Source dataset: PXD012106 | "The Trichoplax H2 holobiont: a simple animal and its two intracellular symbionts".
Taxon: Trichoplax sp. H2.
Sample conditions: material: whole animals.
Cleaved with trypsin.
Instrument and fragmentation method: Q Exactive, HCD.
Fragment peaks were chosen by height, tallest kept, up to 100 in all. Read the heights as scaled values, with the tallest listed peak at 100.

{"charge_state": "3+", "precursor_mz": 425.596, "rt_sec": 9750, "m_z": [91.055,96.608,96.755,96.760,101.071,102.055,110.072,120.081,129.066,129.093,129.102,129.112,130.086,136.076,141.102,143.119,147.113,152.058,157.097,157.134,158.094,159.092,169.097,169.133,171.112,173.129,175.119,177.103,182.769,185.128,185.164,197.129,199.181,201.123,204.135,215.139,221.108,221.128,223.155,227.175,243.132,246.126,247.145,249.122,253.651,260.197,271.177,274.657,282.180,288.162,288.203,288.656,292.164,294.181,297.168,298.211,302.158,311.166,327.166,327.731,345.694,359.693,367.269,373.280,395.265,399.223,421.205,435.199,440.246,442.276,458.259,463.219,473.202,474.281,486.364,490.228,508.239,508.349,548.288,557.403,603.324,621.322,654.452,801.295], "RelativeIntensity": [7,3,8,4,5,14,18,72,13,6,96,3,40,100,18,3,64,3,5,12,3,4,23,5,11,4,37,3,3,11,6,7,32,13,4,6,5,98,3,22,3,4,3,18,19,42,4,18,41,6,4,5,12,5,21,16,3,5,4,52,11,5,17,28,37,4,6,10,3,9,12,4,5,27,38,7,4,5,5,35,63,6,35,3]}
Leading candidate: YKEISPALLIK
P(correct): 95%
Chemical formula: C61H103N13O16
Share of listed intensity explained: 47%
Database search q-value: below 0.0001
From protein: Expressed protein (TRIADDRAFT_64370, B3SBU9)
Residues: 266-276
Observed mass: 1273.766 Da
Residues whose order the peaks leave open: Y1-K2, I4-S5
Marked peaks:
imm E: 102.055
y1-H2O: 129.102
y1-NH3: 130.086
imm Y: 136.076
y1: 147.113
y2: 260.197
internal PAL: 282.180
b2: 292.164
internal ALL: 298.211
b5-H2O^2+: 302.158
b5^2+: 311.166
y6^2+: 327.731
b6^2+: 359.693
y3: 373.280
internal PALL: 395.265
b3: 421.205
internal KEIS: 458.259
y4: 486.364
internal PALLI: 508.349
y5: 557.403
b5: 621.322
y6: 654.452